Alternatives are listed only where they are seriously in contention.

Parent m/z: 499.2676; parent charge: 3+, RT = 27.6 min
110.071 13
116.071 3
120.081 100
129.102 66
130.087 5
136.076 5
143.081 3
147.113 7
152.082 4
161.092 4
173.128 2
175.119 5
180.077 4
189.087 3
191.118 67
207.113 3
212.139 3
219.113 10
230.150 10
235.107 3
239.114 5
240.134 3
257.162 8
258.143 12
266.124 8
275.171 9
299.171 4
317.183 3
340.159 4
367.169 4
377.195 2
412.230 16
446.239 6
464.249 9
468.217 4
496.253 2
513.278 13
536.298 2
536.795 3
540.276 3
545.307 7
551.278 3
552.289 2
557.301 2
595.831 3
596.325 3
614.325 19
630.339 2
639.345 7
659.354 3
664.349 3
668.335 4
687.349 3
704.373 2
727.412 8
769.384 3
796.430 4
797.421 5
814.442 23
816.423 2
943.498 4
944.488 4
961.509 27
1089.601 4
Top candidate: AFSTKFSLTTHQK
Est. probability: 99%
Close rivals: none in contention
Chemical formula: C68H106N18O20
Backbone bonds with an ion: 11 of 12
Fragment ions:
110.071 13 (imm(H))
116.071 3 (unknown)
120.081 100 (imm(F))
129.102 66 (y1-H2O)
130.087 5 (y1-NH3)
136.076 5 (unknown)
143.081 3 (unknown)
147.113 7 (y1)
152.082 4 (unknown)
161.092 4 (internal ST-CO)
173.128 2 (unknown)
175.119 5 (unknown)
180.077 4 (unknown)
189.087 3 (internal ST)
191.118 67 (a2)
207.113 3 (internal FS-CO)
212.139 3 (internal TK-H2O)
219.113 10 (b2)
230.150 10 (internal TK)
235.107 3 (internal FS)
239.114 5 (internal TH)
240.134 3 (unknown)
257.162 8 (y2-H2O)
258.143 12 (y2-NH3)
266.124 8 (internal HQ)
275.171 9 (y2)
299.171 4 (internal STK-H2O)
317.183 3 (internal STK)
340.159 4 (internal TTH)
367.169 4 (internal THQ)
377.195 2 (unknown)
412.230 16 (y3)
446.239 6 (unknown)
464.249 9 (internal FSTK)
468.217 4 (internal TTHQ)
496.253 2 (y4-NH3)
513.278 13 (y4)
536.298 2 (y9-H2O++)
536.795 3 (y9-NH3++)
540.276 3 (unknown)
545.307 7 (y9++)
551.278 3 (unknown)
552.289 2 (unknown)
557.301 2 (unknown)
595.831 3 (y10++)
596.325 3 (unknown)
614.325 19 (y5)
630.339 2 (y11-H2O++)
639.345 7 (y11++)
659.354 3 (unknown)
664.349 3 (b6-H2O)
668.335 4 (unknown)
687.349 3 (unknown)
704.373 2 (y12-NH3++)
727.412 8 (y6)
769.384 3 (b7)
796.430 4 (y7-H2O)
797.421 5 (y7-NH3)
814.442 23 (y7)
816.423 2 (unknown)
943.498 4 (y8-H2O)
944.488 4 (y8-NH3)
961.509 27 (y8)
1089.601 4 (y9)

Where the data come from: Experimental condition: run type: standard. Method used for fragmentation: HCD. The sample consists of synthetic peptides.